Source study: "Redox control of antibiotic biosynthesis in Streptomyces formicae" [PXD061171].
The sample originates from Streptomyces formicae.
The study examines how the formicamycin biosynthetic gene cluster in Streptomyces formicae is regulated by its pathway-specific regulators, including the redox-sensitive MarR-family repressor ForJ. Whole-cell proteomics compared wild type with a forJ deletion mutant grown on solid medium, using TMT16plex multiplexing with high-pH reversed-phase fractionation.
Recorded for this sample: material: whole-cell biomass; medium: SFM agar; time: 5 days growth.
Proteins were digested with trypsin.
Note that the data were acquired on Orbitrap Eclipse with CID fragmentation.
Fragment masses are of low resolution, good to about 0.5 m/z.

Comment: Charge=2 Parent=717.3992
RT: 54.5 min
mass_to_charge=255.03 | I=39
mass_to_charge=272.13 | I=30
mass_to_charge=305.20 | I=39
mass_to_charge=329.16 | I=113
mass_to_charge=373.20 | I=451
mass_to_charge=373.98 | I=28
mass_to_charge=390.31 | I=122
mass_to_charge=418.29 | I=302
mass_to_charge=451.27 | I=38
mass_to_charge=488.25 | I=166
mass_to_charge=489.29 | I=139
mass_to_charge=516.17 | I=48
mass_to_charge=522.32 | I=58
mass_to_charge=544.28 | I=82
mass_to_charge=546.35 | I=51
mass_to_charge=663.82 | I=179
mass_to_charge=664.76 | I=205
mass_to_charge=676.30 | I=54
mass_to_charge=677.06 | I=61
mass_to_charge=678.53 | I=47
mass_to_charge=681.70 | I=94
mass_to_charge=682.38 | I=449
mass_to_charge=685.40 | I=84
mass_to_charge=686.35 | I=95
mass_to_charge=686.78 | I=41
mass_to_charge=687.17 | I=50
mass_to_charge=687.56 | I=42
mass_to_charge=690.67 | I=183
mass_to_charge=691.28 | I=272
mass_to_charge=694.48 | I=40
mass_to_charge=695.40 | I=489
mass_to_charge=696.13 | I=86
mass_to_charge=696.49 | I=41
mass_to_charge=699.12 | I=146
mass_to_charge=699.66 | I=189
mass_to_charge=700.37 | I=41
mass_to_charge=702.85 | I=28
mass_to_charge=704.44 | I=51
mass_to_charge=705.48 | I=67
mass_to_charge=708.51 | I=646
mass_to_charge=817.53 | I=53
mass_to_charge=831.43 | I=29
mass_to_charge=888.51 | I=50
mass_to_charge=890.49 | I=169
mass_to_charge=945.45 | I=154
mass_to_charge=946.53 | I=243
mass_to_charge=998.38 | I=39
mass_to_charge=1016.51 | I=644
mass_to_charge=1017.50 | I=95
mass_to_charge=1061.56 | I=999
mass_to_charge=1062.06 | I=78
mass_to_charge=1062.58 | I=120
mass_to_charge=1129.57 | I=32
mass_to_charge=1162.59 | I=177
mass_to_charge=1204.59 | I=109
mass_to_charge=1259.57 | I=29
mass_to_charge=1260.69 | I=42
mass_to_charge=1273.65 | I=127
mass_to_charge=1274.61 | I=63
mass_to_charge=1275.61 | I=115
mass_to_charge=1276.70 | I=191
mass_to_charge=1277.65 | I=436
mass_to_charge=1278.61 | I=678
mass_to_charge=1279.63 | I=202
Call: (+304.21)-IAGGTIEDTPR
Match confidence: confident
Modified residues: a TMTpro tag on the N-terminus; Chemical formula: C55[13C]7H105N15[15N]2O21; Mass error: -0.6 ppm; Share of listed intensity explained: 45%; Bonds covered: 10 of 10; From protein: beta-N-acetylhexosaminidase (KY5_2925c, A0A291Q8Z3); Location: 169-179; Protein's organism: Streptomyces formicae; Measured neutral mass: 1432.784 Da; Order not fixed by the main ion series: none
Annotated peaks: 255.03 y2-NH3, 272.13 y2, 373.20 y3, 390.31 a1, 418.29 b1, 488.25 y4, 489.29 b2, 546.35 b3, 686.35 b5-H2O, 704.44 b5, 708.51 precursor-H2O++, 817.53 b6, 831.43 y7, 888.51 y8, 945.45 y9, 946.53 b7, 998.38 y10-H2O, 1016.51 y10, 1017.50 y10 13C, 1061.56 b8, 1162.59 b9, 1259.57 b10